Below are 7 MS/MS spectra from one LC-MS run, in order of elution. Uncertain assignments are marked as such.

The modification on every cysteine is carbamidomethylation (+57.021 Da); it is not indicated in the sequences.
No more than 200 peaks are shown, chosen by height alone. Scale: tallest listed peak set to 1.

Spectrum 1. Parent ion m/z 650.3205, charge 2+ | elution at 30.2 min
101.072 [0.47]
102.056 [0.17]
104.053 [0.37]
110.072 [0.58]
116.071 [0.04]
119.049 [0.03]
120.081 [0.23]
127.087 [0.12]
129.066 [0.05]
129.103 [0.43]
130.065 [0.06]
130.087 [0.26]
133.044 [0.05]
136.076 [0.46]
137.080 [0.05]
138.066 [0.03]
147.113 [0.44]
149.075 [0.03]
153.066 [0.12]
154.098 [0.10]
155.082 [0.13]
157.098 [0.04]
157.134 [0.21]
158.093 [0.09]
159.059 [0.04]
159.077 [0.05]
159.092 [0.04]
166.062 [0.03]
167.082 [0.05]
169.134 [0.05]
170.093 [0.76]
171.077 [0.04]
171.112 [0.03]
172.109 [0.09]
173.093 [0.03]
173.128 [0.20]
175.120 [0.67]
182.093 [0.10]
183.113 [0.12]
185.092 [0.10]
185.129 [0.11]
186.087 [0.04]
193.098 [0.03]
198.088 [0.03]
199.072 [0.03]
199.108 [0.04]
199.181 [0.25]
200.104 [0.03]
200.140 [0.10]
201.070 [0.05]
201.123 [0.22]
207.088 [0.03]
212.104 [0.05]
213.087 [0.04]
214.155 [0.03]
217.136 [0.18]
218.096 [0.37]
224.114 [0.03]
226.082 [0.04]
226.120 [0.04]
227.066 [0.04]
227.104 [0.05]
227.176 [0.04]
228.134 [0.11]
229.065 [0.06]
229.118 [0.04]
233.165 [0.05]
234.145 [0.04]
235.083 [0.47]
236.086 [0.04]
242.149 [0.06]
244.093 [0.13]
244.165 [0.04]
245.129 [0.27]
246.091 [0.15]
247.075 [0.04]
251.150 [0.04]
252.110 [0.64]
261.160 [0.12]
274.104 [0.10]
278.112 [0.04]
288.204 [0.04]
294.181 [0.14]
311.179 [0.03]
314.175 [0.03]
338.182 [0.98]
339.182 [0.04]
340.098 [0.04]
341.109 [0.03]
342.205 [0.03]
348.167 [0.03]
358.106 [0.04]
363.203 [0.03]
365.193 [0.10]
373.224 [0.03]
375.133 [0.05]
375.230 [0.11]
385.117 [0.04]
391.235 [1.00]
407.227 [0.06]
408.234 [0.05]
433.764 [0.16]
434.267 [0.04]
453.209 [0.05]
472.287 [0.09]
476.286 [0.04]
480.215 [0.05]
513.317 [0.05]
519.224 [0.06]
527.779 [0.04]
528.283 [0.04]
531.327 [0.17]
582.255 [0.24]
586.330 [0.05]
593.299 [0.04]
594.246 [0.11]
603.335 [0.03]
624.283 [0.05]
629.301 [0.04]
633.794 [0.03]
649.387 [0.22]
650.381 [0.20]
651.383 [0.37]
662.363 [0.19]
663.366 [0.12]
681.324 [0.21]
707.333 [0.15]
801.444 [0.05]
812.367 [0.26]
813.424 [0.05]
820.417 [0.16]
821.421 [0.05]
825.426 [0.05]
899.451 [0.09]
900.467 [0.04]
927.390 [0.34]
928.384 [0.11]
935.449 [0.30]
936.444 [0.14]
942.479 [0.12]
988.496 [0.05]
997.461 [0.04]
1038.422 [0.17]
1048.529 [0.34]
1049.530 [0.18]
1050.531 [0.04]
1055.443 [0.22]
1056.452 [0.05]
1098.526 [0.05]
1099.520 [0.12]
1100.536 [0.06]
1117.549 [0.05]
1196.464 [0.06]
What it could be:
1. NHLDILCCVR (confident, 99%)
Modified residues: only the fixed ones
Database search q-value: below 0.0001
Order taken from the database: N1-H2, C7-V9
Assigned peaks: 110.072 = immonium H | 133.044 = immonium C(cam) | 158.093 = y1-NH3 | 175.120 = y1 | 224.114 = a2 | 235.083 = b2-NH3 | 236.086 = b2-NH3 iso1 | 252.110 = b2 | 342.205 = internal LDI | 348.167 = b3-NH3 | 365.193 = b3 | 480.215 = b4 | 593.299 = b5 | 594.246 = y4 | 707.333 = y5 | 820.417 = y6 | 821.421 = y6 iso1 | 935.449 = y7 | 936.444 = y7 iso1 | 1048.529 = y8 | 1049.530 = y8 iso1 | 1050.531 = y8 iso2

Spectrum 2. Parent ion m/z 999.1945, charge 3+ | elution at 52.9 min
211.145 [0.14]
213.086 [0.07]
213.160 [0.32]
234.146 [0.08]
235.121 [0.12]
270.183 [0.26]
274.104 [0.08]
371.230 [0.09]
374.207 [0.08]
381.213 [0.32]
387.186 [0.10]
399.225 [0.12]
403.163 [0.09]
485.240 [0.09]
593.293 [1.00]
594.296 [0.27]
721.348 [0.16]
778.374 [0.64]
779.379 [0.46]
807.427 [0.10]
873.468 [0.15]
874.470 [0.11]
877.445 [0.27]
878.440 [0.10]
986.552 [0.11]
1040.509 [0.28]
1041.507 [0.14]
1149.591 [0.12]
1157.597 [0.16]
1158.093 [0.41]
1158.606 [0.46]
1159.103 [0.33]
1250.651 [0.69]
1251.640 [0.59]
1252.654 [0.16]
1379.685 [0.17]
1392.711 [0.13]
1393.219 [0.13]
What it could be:
1. VLGESPVPHTMLNLKEPLYVGGAPDFSK (fairly confident, 90%)
Modified residues: none
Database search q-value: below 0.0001
Order taken from the database: V1-L2, S5-V7, P8-K15, P17-L18, G22-A23, P24-D25, S27-K28
Assigned peaks: 211.145 = internal PL | 213.086 = internal PD | 213.160 = b2 | 234.146 = y2 | 235.121 = internal PH | 270.183 = b3 | 274.104 = internal GES | 371.230 = a4 | 374.207 = internal PLY | 381.213 = y3 | 387.186 = internal LGES | 399.225 = b4 | 593.293 = y5 | 594.296 = y5 iso1 | 721.348 = y7 | 778.374 = y8 | 779.379 = y8 iso1 | 873.468 = b16²⁺ | 877.445 = y9 | 1040.509 = y10 | 1041.507 = y10 iso1 | 1157.597 = y21²⁺ | 1158.093 = y21²⁺ iso1 | 1250.651 = y12 | 1379.685 = y13

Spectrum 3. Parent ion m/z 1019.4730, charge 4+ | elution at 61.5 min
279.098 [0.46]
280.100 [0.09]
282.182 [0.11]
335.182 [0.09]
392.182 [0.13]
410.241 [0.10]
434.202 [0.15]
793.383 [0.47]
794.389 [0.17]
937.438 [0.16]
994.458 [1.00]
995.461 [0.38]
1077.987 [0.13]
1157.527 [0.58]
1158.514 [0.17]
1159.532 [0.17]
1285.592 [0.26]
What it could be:
1. DYLQSESCSLSSEQHDITIDLSPLAQYGGSPYVSDGR (tentative, 60%)
Assigned peaks: 279.098 = b2 | 280.100 = b2 iso1 | 282.182 = internal PLA | 392.182 = b3 | 410.241 = internal PLAQ | 434.202 = y4 | 793.383 = y7 | 794.389 = y7 iso1 | 937.438 = y9 | 994.458 = y10 | 995.461 = y10 iso1 | 1157.527 = y11 | 1285.592 = y12

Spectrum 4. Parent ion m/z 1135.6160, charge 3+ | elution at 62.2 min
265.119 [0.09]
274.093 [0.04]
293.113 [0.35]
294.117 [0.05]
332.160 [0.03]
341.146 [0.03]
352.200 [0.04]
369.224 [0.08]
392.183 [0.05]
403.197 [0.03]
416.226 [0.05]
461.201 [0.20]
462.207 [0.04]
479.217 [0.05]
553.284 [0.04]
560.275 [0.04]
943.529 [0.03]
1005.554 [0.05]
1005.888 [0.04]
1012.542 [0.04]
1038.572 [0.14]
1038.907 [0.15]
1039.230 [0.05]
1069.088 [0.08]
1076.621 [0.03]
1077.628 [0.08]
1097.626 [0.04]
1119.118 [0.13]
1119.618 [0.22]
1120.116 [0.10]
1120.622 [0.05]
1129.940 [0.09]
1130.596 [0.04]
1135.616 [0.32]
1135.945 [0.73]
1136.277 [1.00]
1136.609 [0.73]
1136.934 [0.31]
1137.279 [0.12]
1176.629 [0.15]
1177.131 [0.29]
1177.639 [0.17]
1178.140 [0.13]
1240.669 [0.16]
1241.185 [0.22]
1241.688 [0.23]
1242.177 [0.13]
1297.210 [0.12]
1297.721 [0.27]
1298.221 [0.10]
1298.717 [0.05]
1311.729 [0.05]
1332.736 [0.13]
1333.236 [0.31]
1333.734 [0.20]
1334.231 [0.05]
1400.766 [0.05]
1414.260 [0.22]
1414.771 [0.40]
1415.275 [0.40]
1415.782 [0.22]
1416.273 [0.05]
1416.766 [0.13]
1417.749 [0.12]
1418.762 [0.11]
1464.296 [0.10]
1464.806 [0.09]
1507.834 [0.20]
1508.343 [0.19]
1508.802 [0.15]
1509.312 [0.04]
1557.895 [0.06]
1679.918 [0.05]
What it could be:
1. YEVSVYALKDTLTSRPAQGVITTLENVSPPR (fairly confident, 90%)
Modified residues: none
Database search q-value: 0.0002
Order taken from the database: Y1-E2, T11-T22, T23-S28, P29-R31
Assigned peaks: 265.119 = a2 | 293.113 = b2 | 294.117 = b2 iso1 | 352.200 = y3-NH3 | 369.224 = y3 | 392.183 = b3 | 461.201 = b4-H2O | 462.207 = b4-H2O iso1 | 479.217 = b4 | 560.275 = b5-H2O | 1012.542 = y9 | 1119.118 = y21²⁺ | 1119.618 = y21²⁺ iso1 | 1120.116 = y21²⁺ iso2 | 1120.622 = y21²⁺ iso3 | 1129.940 = parent-NH3³⁺ | 1176.629 = y22²⁺ | 1177.131 = y22²⁺ iso1 | 1177.639 = y22²⁺ iso2 | 1178.140 = y22²⁺ iso3 | 1240.669 = y23²⁺ | 1297.210 = y24²⁺ | 1297.721 = y24²⁺ iso1 | 1298.221 = y24²⁺ iso2 | 1298.717 = y24²⁺ iso3 | 1332.736 = y25²⁺ | 1333.236 = y25²⁺ iso1 | 1333.734 = y25²⁺ iso2 | 1334.231 = y25²⁺ iso3 | 1414.260 = y26²⁺ | 1414.771 = y26²⁺ iso1 | 1415.275 = y26²⁺ iso2 | 1415.782 = y26²⁺ iso3 | 1416.766 = b26-H2O²⁺

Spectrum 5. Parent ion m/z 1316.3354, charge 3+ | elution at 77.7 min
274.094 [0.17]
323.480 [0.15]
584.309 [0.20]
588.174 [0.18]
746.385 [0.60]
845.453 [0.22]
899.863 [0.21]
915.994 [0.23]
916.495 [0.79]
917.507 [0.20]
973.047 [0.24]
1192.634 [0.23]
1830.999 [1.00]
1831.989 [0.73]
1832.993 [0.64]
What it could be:
1. ECGSDGICISDLILDVQQLPAIQTQSFIVSNQNKR (tentative, 60%)
Assigned peaks: 746.385 = y6 | 845.453 = y7 | 915.994 = y16²⁺ | 1192.634 = y10

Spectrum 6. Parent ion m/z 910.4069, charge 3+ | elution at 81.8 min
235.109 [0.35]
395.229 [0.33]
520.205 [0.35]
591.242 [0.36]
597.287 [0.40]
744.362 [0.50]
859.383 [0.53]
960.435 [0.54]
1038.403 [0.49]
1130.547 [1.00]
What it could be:
1. IYDCELEDVADFEGLTDFSDTFK (fairly confident, 90%)
Modified residues: only the fixed ones
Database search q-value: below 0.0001
Order taken from the database: I1-D8, V9-E13, G14-L15, S19-D20, T21-K23
Assigned peaks: 235.109 = internal FS | 395.229 = y3 | 597.287 = y5 | 744.362 = y6 | 859.383 = y7 | 960.435 = y8 | 1038.403 = b8 | 1130.547 = y10

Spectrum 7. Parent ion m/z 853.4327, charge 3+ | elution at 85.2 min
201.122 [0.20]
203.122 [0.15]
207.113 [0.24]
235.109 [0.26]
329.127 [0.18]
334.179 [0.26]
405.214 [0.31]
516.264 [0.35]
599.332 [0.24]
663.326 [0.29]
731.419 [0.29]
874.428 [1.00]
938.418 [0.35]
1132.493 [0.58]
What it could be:
1. YAVAIGSLCALSTSLLGSMFPM(ox)PR (fairly confident, 90%)
Modified residues: oxidation on M22
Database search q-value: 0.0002
Order taken from the database: Y1-A2, I5-L16, G17-M19, P21-R24
Assigned peaks: 201.122 = internal SL | 207.113 = a2 | 235.109 = b2 | 334.179 = b3 | 405.214 = b4 | 516.264 = y4 | 599.332 = y5-CH4SO | 663.326 = y5 | 874.428 = y8-CH4SO | 938.418 = y8

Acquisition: The sample was taken from Mus musculus. Enzyme: trypsin. Spectra were acquired on Q Exactive.